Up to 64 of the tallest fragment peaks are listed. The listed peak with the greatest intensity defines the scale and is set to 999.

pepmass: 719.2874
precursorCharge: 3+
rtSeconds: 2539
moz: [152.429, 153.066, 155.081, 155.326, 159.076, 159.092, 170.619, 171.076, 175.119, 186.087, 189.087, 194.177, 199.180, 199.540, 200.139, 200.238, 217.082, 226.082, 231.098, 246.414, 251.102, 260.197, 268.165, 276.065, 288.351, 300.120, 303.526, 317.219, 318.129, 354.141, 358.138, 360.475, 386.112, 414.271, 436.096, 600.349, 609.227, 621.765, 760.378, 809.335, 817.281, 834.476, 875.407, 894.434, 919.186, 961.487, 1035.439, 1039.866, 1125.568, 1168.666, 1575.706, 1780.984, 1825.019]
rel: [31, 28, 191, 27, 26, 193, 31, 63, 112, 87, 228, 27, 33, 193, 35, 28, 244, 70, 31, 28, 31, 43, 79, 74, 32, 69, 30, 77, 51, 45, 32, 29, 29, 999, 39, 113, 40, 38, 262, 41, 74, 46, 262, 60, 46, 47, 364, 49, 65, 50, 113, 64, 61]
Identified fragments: y2 260.20; y3 317.22; y4 414.27; y5 600.35; y6 760.38; y7 875.41; y8 1035.44; b2 217.08; b3 318.13; b3-H2O 300.12; b7-H2O 817.28; a2 189.09; internal PG 155.08; internal TG 159.08; internal GQ 186.09; internal ET 231.10; internal PGI 268.17; internal C(cam)D 276.07; internal NQD 358.14; internal C(cam)DC(cam) 436.10; immonium W 159.09
Putative IDs:
  SETC(cam)NQDTGQC(cam)DC(cam)WPGIK (0.99)
PTMs: carbamidomethylation on C4, carbamidomethylation on C11 and carbamidomethylation on C13 | Molecular formula: C85H130N26O34S3 | Calculated mass: 2154.8405 Da | Precursor error: -0.1 ppm | Explained intensity: 69% | Residues the ladder does not order: S1-E2, C4-Q10, I17-K18

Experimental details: The biological material was derived from Schistosoma mansoni. Sample conditions: material: esophageal fragment; time: adult, 45 days after mouse infection. Proteolysis: trypsin.